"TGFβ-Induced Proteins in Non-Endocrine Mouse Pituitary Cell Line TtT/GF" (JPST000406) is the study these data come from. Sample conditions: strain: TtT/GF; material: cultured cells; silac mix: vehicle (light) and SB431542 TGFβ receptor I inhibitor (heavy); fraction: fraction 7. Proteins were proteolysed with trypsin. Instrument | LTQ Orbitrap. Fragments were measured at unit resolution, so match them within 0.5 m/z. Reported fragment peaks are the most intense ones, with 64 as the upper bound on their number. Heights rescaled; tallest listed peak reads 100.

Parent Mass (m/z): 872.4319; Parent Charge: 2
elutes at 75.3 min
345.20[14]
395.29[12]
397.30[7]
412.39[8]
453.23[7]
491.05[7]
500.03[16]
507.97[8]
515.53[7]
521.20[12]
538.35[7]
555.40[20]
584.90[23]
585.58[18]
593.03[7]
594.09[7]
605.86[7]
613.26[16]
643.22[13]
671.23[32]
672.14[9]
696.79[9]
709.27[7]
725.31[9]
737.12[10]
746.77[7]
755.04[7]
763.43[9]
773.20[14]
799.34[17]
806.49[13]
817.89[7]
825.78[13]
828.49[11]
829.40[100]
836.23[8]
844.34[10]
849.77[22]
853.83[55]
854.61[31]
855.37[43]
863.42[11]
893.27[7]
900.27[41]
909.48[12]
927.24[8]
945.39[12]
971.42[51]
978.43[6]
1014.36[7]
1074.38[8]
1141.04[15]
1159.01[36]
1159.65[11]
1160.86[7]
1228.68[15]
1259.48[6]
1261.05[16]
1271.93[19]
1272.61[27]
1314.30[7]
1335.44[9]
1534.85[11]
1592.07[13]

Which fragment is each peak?
412.39 y3 | 671.23 y5 | 799.34 y6 | 900.27 y7 | 971.42 y8 | 1159.65 y10 | 1272.61 y11 | 737.12 y13²⁺ | 773.20 b8 | 844.34 b9 | 945.39 b10 | 927.24 b10-H2O | 345.20 a4 | 863.42 precursor-H2O²⁺ | 672.14 y5+i

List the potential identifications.
VGDTVLGMATQC(cam)VQMK(+6) [0.99]